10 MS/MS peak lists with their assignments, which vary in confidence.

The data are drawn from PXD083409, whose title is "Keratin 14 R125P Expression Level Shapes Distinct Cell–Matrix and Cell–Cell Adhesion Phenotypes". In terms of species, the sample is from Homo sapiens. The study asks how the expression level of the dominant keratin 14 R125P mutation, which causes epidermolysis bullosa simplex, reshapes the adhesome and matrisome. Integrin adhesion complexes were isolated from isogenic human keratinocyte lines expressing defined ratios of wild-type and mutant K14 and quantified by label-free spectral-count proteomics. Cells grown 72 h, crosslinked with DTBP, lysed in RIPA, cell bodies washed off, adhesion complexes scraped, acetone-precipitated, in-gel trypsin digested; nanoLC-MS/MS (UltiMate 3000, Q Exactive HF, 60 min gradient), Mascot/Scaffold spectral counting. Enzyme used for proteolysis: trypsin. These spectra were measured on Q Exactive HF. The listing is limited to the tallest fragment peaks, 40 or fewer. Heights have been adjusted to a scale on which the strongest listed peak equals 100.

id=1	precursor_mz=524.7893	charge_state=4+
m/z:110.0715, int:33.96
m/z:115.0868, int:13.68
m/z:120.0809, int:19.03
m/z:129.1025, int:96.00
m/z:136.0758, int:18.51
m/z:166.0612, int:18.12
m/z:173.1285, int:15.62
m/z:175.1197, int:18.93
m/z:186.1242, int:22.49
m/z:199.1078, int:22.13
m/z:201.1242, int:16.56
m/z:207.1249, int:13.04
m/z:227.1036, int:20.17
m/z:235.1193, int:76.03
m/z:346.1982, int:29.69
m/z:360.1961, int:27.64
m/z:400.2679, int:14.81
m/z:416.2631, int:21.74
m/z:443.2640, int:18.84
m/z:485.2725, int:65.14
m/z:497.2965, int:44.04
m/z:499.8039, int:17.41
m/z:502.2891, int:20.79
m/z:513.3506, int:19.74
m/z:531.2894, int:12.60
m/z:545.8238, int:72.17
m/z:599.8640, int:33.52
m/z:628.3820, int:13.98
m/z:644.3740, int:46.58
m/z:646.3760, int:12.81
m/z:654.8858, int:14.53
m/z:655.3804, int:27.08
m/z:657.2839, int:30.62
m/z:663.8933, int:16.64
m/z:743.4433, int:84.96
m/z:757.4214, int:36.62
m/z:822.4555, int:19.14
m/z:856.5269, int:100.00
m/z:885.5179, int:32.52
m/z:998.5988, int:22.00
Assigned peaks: 400.2679 -> y3 +PRK, 513.3506 -> y4 +L, 628.3820 -> y5 +D, 757.4214 -> y6 +E, 885.5179 -> y7 +K, 443.2640 -> y7^2, 998.5988 -> y8 +I, 499.8039 -> y8^2, 599.8640 -> y10^2 +TV, 663.8933 -> y11^2 +Q, 657.2839 -> b8, 129.1025 -> y1-H2O, 654.8858 -> y11-H2O^2, 655.3804 -> y11-NH3^2, 115.0868 -> a2
Best match: AASASES(-18.01)ALQTVIKEDLPRK
Match probability: 10%
Other candidates: AASAS(-18.01)ESALQTVIKEDLPRK, probability 10%; AAS(-18.01)ASESALQTVIKEDLPRK, probability 10%; AASASE(-18.01)SALQTVIKEDLPRK, probability 5%; other, probability 65%
The site of the modification is ambiguous.
Measured neutral mass: 2095.128 Da

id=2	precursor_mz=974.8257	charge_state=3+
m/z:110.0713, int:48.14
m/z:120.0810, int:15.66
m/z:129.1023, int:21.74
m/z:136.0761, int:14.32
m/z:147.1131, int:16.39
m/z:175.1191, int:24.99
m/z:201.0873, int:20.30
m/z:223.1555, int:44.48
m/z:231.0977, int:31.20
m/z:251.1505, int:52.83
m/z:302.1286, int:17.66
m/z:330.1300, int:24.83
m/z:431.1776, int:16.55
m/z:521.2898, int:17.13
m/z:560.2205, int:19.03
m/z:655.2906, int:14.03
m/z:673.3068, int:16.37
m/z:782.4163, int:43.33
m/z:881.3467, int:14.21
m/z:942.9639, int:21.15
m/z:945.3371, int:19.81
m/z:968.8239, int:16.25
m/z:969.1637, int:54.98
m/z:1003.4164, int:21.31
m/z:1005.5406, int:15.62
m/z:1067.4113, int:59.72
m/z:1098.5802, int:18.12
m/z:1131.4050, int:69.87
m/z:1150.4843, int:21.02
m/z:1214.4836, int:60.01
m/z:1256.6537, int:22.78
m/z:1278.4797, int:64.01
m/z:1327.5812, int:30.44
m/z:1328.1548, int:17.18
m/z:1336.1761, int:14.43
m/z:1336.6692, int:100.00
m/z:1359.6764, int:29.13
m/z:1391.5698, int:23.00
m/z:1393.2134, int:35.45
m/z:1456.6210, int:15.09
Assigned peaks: 175.1191 -> y1 +R, 521.2898 -> y8^2, 1005.5406 -> y17^2, 1098.5802 -> y18^2 +W, 1256.6537 -> y21^2 +TNT, 1336.6692 -> y22^2 +C(+57.02), 1393.2134 -> y23^2 +L, 251.1505 -> b2 +HL, 782.4163 -> y6-NH3, 1328.1548 -> y22-NH3^2, 223.1555 -> a2, 968.8239 -> parent-H2O^3, 969.1637 -> parent-NH3^3, 110.0713 -> imm(H)
Best match: HLC(+57.02)TNTWIQSTN(+0.98)VPIDIEEERPIR
Match probability: 55%
Other candidates: HLC(+57.02)TNTWIQ(+0.98)STNVPIDIEEERPIR, probability 20%; other, probability 25%
The site of the modification is ambiguous.
Measured neutral mass: 2921.455 Da

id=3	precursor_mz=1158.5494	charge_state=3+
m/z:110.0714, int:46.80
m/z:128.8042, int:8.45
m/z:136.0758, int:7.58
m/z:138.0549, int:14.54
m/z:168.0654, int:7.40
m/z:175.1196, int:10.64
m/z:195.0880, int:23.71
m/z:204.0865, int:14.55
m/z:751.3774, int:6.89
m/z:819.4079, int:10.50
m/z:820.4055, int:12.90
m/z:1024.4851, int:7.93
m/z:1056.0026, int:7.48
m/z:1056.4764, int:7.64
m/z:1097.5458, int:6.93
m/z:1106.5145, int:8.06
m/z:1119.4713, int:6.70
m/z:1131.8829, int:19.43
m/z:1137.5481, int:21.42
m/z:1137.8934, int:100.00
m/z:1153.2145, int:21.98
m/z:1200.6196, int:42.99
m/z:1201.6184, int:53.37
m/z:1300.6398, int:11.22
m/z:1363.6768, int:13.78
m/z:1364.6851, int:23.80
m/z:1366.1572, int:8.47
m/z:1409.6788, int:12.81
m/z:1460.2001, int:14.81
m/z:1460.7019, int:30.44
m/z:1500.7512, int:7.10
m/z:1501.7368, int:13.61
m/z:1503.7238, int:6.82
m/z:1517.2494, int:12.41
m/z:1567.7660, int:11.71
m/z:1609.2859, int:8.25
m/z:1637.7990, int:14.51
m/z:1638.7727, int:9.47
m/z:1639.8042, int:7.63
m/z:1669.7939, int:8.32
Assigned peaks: 175.1196 -> y1 +R, 819.4079 -> y7, 1200.6196 -> y11, 1363.6768 -> y12 +Y, 1500.7512 -> y13 +H, 1637.7990 -> y14 +H, 1639.8042 -> y28^2, 195.0880 -> b2 +HG, 110.0714 -> imm(H), 136.0758 -> imm(Y), 820.4055 -> y7 M+1, 1201.6184 -> y11 M+1, 1364.6851 -> y12 M+1
Best match: HGM(+15.99)TLTSMYQNSNIQIHHYPNGIVTVNC(+57.02)AR with an M+1 precursor
Match probability: 45%
Other candidates: HGMTLTSM(+15.99)YQNSNIQ(+0.98)IHHYPNGIVTVNC(+57.02)AR, probability 5%; HGM(+15.99)TLTSMYQNSN(+0.98)IQIHHYPNGIVTVNC(+57.02)AR, probability 5%; other, probability 45%
Measured neutral mass: 3472.626 Da (M+1 peak)

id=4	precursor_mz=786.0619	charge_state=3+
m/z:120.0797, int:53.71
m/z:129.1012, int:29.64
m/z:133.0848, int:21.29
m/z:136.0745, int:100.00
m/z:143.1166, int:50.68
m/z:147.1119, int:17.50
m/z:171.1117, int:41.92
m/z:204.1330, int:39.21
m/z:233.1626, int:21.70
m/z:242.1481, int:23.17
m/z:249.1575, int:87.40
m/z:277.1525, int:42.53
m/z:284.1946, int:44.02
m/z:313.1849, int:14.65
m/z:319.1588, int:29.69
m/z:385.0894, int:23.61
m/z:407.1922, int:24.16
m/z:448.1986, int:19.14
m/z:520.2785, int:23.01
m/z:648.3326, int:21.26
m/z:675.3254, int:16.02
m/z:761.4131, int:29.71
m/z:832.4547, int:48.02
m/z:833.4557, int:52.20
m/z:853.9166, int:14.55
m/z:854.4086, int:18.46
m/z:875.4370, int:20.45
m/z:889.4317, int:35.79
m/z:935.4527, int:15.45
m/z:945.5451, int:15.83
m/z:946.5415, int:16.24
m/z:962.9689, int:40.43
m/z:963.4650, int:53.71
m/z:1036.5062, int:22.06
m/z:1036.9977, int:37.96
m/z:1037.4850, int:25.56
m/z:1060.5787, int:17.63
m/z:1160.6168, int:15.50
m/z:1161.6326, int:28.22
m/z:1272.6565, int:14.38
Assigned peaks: 147.1119 -> y1 +K, 204.1330 -> y2 +G, 319.1588 -> y3 +D, 448.1986 -> y4 +E, 675.3254 -> y6 +NI, 875.4370 -> y8 +SL, 853.9166 -> y15^2, 889.4317 -> y16^2 +A, 962.9689 -> y17^2 +F, 1036.5062 -> y18^2 +F, 171.1117 -> b2 +GL, 284.1946 -> b3 +L, 129.1012 -> y1-H2O, 143.1166 -> a2, 120.0797 -> imm(F), 963.4650 -> y17^2 M+1
Best match: GLLFFAENGDRFISLNIEDGK with an M+1 precursor
Match probability: 15%
Other candidates: GLLFFAEN(+0.98)GDRFISLNIEDGK, probability 15%; other, probability 70%
Either deamidation, or the instrument picked a heavier isotope.
Measured neutral mass: 2355.164 Da (M+1 peak)

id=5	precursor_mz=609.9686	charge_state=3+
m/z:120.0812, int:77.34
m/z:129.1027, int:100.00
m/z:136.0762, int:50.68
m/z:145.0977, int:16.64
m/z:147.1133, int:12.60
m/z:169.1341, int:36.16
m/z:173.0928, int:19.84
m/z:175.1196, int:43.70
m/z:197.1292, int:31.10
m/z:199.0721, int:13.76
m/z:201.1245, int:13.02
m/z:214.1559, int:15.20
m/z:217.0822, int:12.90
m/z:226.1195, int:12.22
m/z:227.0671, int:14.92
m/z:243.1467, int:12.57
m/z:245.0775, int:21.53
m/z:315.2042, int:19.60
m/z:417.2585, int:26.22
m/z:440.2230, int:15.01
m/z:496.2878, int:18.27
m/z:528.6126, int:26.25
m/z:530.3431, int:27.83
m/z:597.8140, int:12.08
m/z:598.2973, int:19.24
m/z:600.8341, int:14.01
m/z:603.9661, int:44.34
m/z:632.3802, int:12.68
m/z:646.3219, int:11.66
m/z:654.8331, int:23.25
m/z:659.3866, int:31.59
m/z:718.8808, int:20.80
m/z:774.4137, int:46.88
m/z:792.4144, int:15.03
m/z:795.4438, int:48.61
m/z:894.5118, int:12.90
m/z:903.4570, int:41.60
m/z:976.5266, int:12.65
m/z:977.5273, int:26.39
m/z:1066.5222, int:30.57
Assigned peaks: 175.1196 -> y1 +R, 659.3866 -> y5, 597.8140 -> y9^2, 654.8331 -> y10^2 +N, 646.3219 -> y10-NH3^2, 214.1559 -> a3, 603.9661 -> parent-H2O^3, 136.0762 -> imm(Y)
Best match: AGLDYNRSYQ(+0.98)NEIKR
Match probability: 50%
Other candidates: AGLDYN(+0.98)RSYQNEIKR, probability 5%; other, probability 45%
The site of the modification is ambiguous.
Measured neutral mass: 1826.884 Da

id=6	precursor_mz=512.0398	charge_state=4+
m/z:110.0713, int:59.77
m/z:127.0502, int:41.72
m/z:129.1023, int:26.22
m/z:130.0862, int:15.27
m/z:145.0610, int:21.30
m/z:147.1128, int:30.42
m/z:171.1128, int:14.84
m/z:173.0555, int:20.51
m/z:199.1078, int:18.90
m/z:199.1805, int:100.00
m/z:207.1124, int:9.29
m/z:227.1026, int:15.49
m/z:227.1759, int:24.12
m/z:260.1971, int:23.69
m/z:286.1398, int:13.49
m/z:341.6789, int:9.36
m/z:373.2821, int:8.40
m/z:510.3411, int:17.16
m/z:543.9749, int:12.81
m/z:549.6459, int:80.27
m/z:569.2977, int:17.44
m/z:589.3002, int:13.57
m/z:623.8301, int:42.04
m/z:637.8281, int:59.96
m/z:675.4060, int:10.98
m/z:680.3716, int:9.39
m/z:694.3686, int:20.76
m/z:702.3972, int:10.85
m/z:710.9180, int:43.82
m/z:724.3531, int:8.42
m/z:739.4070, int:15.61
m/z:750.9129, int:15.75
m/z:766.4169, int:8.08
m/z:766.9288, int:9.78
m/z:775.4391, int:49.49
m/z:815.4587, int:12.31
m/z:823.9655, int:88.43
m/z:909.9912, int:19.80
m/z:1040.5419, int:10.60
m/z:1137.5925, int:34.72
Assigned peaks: 147.1128 -> y1 +K, 260.1971 -> y2 +L, 373.2821 -> y3 +I, 510.3411 -> y4 +H, 739.4070 -> y6 +NN(+0.98), 675.4060 -> y11^2, 710.9180 -> y12^2 +A, 775.4391 -> y13^2 +E, 823.9655 -> y14^2 +P, 549.6459 -> y14^3, 909.9912 -> y16^2 +GD, 227.1759 -> b2 +IL, 129.1023 -> y1-H2O, 130.0862 -> y1-NH3, 766.9288 -> y13-NH3^2, 815.4587 -> y14-NH3^2, 199.1805 -> a2, 145.0610 -> internal-GD-CO, 171.1128 -> internal-LG, 173.0555 -> internal-GD, 199.1078 -> internal-PE-CO, 227.1026 -> internal-PE, 286.1398 -> internal-LGD, 110.0713 -> imm(H)
Best match: ILGDPEALRDLLNN(+0.98)HILK
Match probability: 60%
Other candidates: ILGDPEALRDLLN(+0.98)NHILK, probability 40%
The site of the modification is ambiguous.
Measured neutral mass: 2044.130 Da

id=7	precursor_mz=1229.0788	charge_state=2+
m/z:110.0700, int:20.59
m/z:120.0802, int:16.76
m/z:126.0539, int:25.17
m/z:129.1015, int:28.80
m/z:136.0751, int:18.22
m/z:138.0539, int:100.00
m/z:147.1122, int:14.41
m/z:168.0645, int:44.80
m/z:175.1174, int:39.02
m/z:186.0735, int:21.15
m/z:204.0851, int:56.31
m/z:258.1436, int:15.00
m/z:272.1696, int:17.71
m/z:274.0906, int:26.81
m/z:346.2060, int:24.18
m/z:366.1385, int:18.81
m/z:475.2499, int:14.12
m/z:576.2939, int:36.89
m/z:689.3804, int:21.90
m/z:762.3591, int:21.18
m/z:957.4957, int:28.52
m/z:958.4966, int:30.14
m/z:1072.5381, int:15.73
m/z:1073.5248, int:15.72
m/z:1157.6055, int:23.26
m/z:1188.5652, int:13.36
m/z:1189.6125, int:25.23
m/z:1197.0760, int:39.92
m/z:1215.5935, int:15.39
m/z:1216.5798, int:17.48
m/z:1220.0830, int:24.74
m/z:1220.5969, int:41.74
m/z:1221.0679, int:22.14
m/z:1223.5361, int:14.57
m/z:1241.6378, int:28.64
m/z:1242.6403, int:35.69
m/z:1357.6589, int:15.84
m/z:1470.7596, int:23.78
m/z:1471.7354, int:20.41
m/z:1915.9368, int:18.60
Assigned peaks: 147.1122 -> y1 +K, 346.2060 -> y3 +AQ, 475.2499 -> y4 +E, 576.2939 -> y5 +T, 689.3804 -> y6 +I, 258.1436 -> b2 +KE, 762.3591 -> b6, 1223.5361 -> b10, 129.1015 -> y1-H2O, 1197.0760 -> parent-CH4SO^2, 1220.0830 -> parent-H2O^2, 120.0802 -> imm(F)
Best match: KELEFDTNMDAVQ(+0.98)M(+15.99)VITEAQK
Match probability: 70%
Other candidates: KELEFDTNMDAVQM(+15.99)VITEAQK with an M+1 precursor, probability 10%; KELEFDTNM(+15.99)DAVQ(+0.98)MVITEAQK, probability 5%; other, probability 15%
Measured neutral mass: 2456.143 Da

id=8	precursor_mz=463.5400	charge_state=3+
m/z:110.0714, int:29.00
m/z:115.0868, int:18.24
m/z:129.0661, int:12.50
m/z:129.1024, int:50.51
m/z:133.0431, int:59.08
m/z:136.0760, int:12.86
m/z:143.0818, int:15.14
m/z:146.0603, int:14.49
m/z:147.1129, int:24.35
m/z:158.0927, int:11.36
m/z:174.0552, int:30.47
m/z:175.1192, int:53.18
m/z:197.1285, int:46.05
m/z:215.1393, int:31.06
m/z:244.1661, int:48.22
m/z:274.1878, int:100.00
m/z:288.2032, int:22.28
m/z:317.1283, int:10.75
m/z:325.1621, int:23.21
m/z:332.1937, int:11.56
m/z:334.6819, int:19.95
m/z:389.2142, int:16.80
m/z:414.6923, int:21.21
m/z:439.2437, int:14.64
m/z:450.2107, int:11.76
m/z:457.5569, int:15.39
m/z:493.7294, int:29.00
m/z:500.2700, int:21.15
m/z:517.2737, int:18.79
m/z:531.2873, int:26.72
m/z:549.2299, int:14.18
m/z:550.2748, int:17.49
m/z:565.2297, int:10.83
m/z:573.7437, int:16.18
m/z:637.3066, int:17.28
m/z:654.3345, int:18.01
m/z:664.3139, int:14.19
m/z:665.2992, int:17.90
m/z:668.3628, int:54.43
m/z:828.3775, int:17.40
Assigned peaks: 288.2032 -> y2 +RL, 531.2873 -> y4 +NE, 334.6819 -> y5^2 +H, 828.3775 -> y6 +C(+57.02), 414.6923 -> y6^2, 450.2107 -> y7^2 +A, 493.7294 -> y8^2 +S, 573.7437 -> y9^2 +C(+57.02), 565.2297 -> y9-NH3^2, 215.1393 -> a2, 110.0714 -> imm(H), 133.0431 -> imm(C(cam))
Best match: ELC(+57.02)SAC(+57.02)HNERL
Match probability: 99%
Other candidates: none close
Error: +0.6 ppm; Measured neutral mass: 1387.598 Da

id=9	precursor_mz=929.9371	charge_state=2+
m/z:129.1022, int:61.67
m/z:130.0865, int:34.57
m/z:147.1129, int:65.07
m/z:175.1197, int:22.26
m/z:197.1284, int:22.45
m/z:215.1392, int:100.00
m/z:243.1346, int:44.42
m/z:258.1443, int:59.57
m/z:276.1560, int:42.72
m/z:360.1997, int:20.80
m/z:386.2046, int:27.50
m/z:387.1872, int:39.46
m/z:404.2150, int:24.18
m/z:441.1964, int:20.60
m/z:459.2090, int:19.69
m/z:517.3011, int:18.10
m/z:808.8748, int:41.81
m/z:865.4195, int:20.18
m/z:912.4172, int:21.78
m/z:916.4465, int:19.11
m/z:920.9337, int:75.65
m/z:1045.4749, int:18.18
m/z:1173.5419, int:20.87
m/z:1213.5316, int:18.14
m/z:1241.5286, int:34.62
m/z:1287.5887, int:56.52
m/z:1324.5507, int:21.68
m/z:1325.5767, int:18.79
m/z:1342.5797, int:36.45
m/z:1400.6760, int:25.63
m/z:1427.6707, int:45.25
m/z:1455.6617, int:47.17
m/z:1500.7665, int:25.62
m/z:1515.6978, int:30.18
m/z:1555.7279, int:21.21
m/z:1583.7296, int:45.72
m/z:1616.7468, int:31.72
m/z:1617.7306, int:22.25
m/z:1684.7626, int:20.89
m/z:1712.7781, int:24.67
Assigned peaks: 147.1129 -> y1 +K, 276.1560 -> y2 +E, 404.2150 -> y3 +Q, 517.3011 -> y4 +L, 1045.4749 -> y8, 1173.5419 -> y9 +Q, 1287.5887 -> y10 +N, 1400.6760 -> y11 +L, 1515.6978 -> y12 +D, 1616.7468 -> y13 +T, 808.8748 -> y13^2, 865.4195 -> y14^2 +L, 243.1346 -> b2 +EL, 459.2090 -> b4 +TD, 1241.5286 -> b10, 1342.5797 -> b11 +T, 1455.6617 -> b12 +L, 1583.7296 -> b13 +Q, 1712.7781 -> b14 +E, 129.1022 -> y1-H2O, 130.0865 -> y1-NH3, 258.1443 -> y2-H2O, 386.2046 -> y3-H2O, 387.1872 -> y3-NH3, 441.1964 -> b4-H2O, 215.1392 -> a2, 1213.5316 -> a10, 1427.6707 -> a12, 1555.7279 -> a13, 1684.7626 -> a14, 920.9337 -> parent-H2O^2
Best match: ELTDLNQEFETLQEK, carrying a sodium ion in place of a proton (+21.982 Da) at an undetermined site
Match probability: 90%
Other candidates: none close
Measured neutral mass: 1857.860 Da

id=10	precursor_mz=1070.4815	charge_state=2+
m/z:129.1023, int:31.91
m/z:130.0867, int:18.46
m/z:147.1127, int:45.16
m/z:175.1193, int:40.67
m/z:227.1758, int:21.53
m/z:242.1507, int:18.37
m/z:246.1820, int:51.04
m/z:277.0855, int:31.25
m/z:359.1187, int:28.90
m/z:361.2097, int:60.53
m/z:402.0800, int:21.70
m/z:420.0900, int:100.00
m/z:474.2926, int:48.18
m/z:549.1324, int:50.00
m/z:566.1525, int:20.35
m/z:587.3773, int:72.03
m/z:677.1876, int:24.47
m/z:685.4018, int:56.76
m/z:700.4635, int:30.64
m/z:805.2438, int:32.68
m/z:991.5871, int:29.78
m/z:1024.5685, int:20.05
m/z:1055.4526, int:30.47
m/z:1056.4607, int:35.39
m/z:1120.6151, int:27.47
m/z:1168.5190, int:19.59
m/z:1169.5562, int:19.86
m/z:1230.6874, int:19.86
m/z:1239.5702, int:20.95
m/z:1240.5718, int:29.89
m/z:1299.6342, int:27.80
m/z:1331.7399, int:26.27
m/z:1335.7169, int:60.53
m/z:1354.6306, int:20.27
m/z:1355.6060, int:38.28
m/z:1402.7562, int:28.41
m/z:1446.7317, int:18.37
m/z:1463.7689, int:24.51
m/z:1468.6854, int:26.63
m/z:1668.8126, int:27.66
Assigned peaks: no assignments
Best match: no peptide assigned
Measured neutral mass: 2138.948 Da